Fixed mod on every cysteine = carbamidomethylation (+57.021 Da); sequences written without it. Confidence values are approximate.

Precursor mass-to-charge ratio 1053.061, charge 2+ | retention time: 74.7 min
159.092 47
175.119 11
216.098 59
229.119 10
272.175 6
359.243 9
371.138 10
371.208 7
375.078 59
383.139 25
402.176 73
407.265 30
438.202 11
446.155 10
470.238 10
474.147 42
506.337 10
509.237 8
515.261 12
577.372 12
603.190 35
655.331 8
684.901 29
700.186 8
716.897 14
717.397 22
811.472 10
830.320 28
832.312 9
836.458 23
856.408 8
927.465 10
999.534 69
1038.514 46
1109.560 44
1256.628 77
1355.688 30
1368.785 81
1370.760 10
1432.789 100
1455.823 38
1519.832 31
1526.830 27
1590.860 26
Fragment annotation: 438.202 y4; 509.237 y5; 856.408 y8; 927.465 y9; 1432.789 y14; 716.897 y14++; 1519.832 y15; 1590.860 y16; 216.098 b2; 402.176 b3; 515.261 b4; 1368.785 y14-CH4SO; 684.901 y14-CH4SO++; 1455.823 y15-CH4SO; 655.331 b6-H2O; 371.208 int WLA; 407.265 int PPLV; 506.337 int PPLVV; 577.372 int PPLVVA; 159.092 immonium W; 717.397 y14++ 13C
Match: TNWLASPPLVVAYALAGSM(ox)K (90%)
Mods: oxidation on M19; Intensity explained: 51%; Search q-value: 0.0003; Precursor neutral mass: 2104.107 Da; Residues whose order the peaks leave open: T1-N2, P7-V11, Y13-L15, G17-K20

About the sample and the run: Digestion enzyme: trypsin. Setup: Q Exactive HF, HCD.